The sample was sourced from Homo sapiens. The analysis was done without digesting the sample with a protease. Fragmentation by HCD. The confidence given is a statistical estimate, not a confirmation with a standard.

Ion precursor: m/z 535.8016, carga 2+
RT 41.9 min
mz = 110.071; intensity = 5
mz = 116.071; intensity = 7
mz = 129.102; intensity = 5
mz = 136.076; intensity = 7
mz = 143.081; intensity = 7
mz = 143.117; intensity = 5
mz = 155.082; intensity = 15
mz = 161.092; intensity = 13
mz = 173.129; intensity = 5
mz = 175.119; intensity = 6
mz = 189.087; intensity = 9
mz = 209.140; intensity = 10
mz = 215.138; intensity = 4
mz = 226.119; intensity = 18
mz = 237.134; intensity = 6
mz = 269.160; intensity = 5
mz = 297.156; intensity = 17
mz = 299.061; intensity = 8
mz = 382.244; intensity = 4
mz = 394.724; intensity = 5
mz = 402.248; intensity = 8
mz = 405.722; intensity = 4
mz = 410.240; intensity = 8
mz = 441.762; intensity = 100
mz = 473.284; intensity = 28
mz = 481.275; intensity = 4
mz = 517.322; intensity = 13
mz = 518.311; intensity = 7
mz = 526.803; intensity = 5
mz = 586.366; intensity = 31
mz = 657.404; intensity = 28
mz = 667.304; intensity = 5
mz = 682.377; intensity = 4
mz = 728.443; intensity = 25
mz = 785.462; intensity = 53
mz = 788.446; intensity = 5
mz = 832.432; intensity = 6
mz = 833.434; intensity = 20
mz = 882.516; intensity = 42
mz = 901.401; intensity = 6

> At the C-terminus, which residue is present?
Arginine, symbol R.

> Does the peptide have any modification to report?
No, none.

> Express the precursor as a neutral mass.
Mass (neutral) 1069.589 Da, computed as (m/z − 1.00728) × 2.

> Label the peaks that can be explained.
  441.76 y9(2+)
  785.46 y8
  882.52 y9
  586.37 y5
  473.28 y4
  657.40 y6
  728.44 y7
  226.12 int PGA
  297.16 int PGAA
  155.08 int PG
  161.09 a2
  189.09 b2
  402.25 y3
  410.24 int PGAAL
  143.08 int AA
  175.12 y1
  481.28 int PGAALA

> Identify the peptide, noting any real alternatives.
STPGAALAVQR
Assignment confidence: confident, 99%